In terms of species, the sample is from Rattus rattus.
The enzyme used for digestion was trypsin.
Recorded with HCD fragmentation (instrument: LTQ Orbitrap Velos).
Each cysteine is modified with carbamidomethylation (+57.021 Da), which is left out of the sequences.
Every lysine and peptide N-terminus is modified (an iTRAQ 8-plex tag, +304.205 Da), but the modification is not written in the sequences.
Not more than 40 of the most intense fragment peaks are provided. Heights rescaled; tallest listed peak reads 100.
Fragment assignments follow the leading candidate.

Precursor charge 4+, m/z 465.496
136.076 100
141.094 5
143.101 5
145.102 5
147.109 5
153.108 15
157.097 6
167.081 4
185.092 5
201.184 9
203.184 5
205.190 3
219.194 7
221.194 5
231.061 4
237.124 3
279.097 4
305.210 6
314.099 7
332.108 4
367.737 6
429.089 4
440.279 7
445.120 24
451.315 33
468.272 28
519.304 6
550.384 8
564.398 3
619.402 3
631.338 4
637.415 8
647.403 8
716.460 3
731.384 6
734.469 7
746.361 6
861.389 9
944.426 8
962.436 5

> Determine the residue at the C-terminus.
It is lysine (K).

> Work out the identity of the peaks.
immonium Y 136.076, y1 451.315, b1 468.272, b4 861.389, y2 550.384, b5-H2O 944.426, y3 637.415, y4 734.469, a1 440.279, int(DDT-H2O) 314.099, whole tag 305.210, y4 2+ 367.737, b3 746.361, int(PS-CO) 157.097, int(PS) 185.092, b5 962.436, int(YD) 279.097, int(PS-H2O) 167.081, int(DD) 231.061, b2 631.338, int(DDT) 332.108, y3-H2O 619.402, y4-H2O 716.460

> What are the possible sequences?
{"YYDDTYPSVK": 0.99}

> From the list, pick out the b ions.
b1, b2, b3, b4 and b5.

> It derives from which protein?
Coatomer subunit zeta (Copz1, A0A8I6GK73, Rattus norvegicus), residues 30 to 39.

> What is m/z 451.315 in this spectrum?
m/z 451.315 is labelled y1, which refers to the last residue (K), charge 1+.

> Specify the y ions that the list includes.
y1, y2, y3 and y4.